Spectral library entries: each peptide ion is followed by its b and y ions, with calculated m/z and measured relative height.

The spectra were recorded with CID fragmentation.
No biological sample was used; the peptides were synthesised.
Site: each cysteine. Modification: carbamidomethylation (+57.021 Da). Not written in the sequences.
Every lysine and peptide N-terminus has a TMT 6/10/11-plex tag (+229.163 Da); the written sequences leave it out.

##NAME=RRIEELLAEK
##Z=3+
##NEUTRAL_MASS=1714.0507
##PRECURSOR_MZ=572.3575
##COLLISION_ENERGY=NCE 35
253.163 1% y2^2, 271.690 14% b2^2, 288.681 1% y3^2
328.232 11% b3^2, 345.223 2% y4^2, 376.276 100% y1
386.271 10% b1, 392.753 56% b4^2, 401.765 6% y5^2
457.274 84% b5^2, 466.287 2% y6^2, 505.318 85% y2
513.817 47% b6^2, 542.372 5% b2, 576.355 33% y3
587.350 2% y8^2, 605.877 40% b8^2, 655.456 5% b3
665.401 19% y9^2, 670.398 80% b9^2, 689.440 39% y4
784.499 10% b4, 802.524 50% y5, 913.542 9% b5
931.566 25% y6, 1026.626 1% b6, 1060.609 3% y7
1173.693 3% y8

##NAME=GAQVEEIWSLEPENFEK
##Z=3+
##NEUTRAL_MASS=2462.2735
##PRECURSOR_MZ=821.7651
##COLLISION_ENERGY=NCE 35
376.276 9% y1, 486.287 3% b3, 496.766 47% y6^2
505.318 13% y2, 561.287 4% y7^2, 585.356 3% b4
617.829 5% y8^2, 652.387 7% y3, 661.346 4% y9^2
714.398 3% b5, 754.385 17% y10^2, 766.430 10% y4
810.927 3% y11^2, 843.441 14% b6, 895.472 4% y5
956.525 31% b7, 992.525 100% y6, 1121.568 16% y7
1142.604 17% b8, 1229.636 5% b9, 1234.652 2% y8
1321.684 2% y9, 1342.720 6% b10, 1471.763 15% b11

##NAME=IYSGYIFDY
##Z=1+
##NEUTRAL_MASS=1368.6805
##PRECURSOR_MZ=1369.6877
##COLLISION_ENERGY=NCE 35
506.318 7% b2, 593.350 7% b3, 650.371 14% b4
813.434 47% b5, 926.518 48% b6, 1027.441 3% y8
1073.587 27% b7, 1188.614 100% b8